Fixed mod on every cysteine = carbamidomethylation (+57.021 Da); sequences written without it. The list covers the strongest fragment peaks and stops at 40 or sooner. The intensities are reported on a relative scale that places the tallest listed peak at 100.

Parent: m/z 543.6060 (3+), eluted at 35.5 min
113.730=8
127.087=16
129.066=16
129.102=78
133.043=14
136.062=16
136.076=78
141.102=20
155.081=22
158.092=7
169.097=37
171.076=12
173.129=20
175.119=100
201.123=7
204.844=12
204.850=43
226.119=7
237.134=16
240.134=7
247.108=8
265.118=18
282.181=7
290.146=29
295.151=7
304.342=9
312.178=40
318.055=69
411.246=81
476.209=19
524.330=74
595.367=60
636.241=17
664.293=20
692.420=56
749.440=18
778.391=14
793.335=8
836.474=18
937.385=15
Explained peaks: y1 +R = 175.119 | y2 +H = 312.178 | y3 +V = 411.246 | y4 +I = 524.330 | y5 +A = 595.367 | y6 +P = 692.420 | y7 +G = 749.440 | y8 +S = 836.474 | b5 = 664.293 | b6 +E = 793.335 | b8 +SG = 937.385 | y1-NH3 = 158.092 | y2-NH3 = 295.151 | b2-NH3 = 240.134 | internal GP-CO = 127.087 | internal PA-CO = 141.102 | internal GP = 155.081 | internal PA = 169.097 | internal GPA = 226.119 | internal VH = 237.134 | internal PAI = 282.181 | immonium Y = 136.076
Leading candidate: KQEYDESGPAIVHR
Probability correct: 99%
Molecular formula: C70H109N21O24
Calculated monoisotopic mass: 1627.7954 Da
Share of listed intensity explained: 64%
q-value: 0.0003
Measured neutral mass: 1627.796 Da
Specificity: one end was not made by the enzyme
Stretches of unproven order: K1-D5

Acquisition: The enzyme used for digestion was trypsin. Acquired on Q Exactive.